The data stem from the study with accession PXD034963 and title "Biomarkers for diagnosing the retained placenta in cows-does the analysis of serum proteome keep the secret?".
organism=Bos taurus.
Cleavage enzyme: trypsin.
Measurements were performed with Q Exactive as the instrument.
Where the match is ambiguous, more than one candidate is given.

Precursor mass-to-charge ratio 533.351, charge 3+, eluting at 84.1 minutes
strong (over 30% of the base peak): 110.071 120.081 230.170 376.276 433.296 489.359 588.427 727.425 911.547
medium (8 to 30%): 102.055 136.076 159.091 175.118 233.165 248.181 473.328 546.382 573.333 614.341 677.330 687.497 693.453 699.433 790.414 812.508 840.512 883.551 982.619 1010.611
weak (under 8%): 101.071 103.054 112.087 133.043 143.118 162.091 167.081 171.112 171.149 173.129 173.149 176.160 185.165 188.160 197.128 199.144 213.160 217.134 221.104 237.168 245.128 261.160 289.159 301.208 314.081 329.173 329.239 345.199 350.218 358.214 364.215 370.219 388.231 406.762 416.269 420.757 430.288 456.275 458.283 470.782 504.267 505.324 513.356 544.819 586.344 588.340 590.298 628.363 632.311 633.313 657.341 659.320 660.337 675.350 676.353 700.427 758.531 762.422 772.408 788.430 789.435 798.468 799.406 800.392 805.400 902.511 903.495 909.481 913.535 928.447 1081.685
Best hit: VNRPFLIAVVLK(tmt) - 0.99
PTMs: a TMT 6/10/11-plex tag on K12
Molecular formula: C74[13C]4H133N18[15N]O16
Calculated mass: 1597.0282 Da
Intensity explained: 48%
Cleavages seen: 8 of 11
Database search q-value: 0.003
Peak labels:
y(1) 376.276
Imm-F 120.081
y(2) 489.359
cleaved tag 230.170
b(6) 727.425
y(3) 588.427
b(8) 911.547
a(8) 883.551
b(7) 840.512
a(9) 982.619
a(6) 699.433
b(9) 1010.611
a(7) 812.508
y(4) 687.497
b(5) 614.341
b(3) 370.219
y(5) 758.531
b(7)++ 420.757
b(6)++ 364.215
b(8)++ 456.275
internal PFL 358.214
a(5) 586.344
Imm-R-NH3 112.087